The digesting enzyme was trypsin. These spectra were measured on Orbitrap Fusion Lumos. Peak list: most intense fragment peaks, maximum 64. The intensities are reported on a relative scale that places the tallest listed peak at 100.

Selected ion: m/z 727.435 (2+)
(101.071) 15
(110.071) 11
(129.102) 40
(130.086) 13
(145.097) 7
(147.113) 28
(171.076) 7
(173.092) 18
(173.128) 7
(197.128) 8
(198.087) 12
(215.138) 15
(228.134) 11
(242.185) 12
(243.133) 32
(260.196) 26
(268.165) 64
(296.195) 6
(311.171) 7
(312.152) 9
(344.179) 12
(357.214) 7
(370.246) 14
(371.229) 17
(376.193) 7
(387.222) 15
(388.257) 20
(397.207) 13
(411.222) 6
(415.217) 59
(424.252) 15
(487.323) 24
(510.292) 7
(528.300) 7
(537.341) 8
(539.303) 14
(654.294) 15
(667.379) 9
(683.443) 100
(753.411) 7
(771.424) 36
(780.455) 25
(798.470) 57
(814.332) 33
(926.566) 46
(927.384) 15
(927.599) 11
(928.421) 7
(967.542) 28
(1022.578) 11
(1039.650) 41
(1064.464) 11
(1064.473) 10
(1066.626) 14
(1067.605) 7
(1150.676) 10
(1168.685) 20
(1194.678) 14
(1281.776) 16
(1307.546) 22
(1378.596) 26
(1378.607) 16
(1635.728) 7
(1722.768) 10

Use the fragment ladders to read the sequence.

Converting the precursor at m/z 727.435 (2+) to neutral mass gives 1452.855 Da.

y ladder (C-terminus first), start = water + proton (19.018):
y1 147.113: +128.095 = K
y2 260.196: +113.083 = L/I
y3 388.257: +128.061 = Q
y4 487.323: +99.066 = V
y6 683.443: +196.120 = a gap, perhaps P + V
y7 798.470: +115.027 = D
y8 926.566: +128.096 = K
y9 1039.650: +113.084 = L/I
y10 1168.685: +129.035 = E
y11 1281.776: +113.091 = L/I
Last y ion to whole peptide (MH+): 172.09 = a gap, perhaps A + T

b ladder as read from the N-terminus, with a proton (1.007) as the base:
b2 173.092: +172.085 = a gap, perhaps A + T
b4 415.217: +242.125 = a gap, perhaps E + L/I, or K + N
b5 528.300: +113.083 = L/I
b7 771.424: +243.124 = a gap, perhaps D + K, or R + S
b9 967.542: +196.118 = a gap, perhaps P + V
b11 1194.678: +227.136 = a gap, perhaps A + R, or L/I + N, or Q + V
Taking water and the last b ion from MH+ leaves 241.17 = a gap, perhaps K + L/I

What the steps support is {172.085}LELKD{196.118}VQLK; they leave the rest open. L is written for L/I.

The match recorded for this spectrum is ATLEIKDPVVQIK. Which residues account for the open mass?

AT weighs 172.085, for the gap of 172.085.
PV weighs 196.121, for the gap of 196.118.
The whole peptide comes to 1452.855 Da, against 1452.855 measured.

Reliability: 99%
Fragment annotation: 147.113: y1+; 260.196: y2+; 388.257: y3+; 487.323: y4+; 683.443: y6+; 798.470: y7+; 926.566: y8+; 1039.650: y9+; 1168.685: y10+; 1281.776: y11+; 173.092: b2+; 415.217: b4+; 528.300: b5+; 771.424: b7+; 967.542: b9+; 1194.678: b11+; 129.102: y1-H2O+; 130.086: y1-NH3+; 242.185: y2-H2O+; 370.246: y3-H2O+; 371.229: y3-NH3+; 780.455: y7-H2O+; 1150.676: y10-H2O+; 268.165: b3-H2O+; 397.207: b4-H2O+; 510.292: b5-H2O+; 753.411: b7-H2O+; 145.097: a2+; 387.222: a4+; 197.128: int. PV; 215.138: int. TL; 228.134: int. VQ; 243.133: int. LE; 296.195: int. PVV; 312.152: int. DPV; 344.179: int. TLE; 357.214: int. IKD; 411.222: int. DPVV; 424.252: int. PVVQ; 537.341: int. PVVQI; 101.071: Q immonium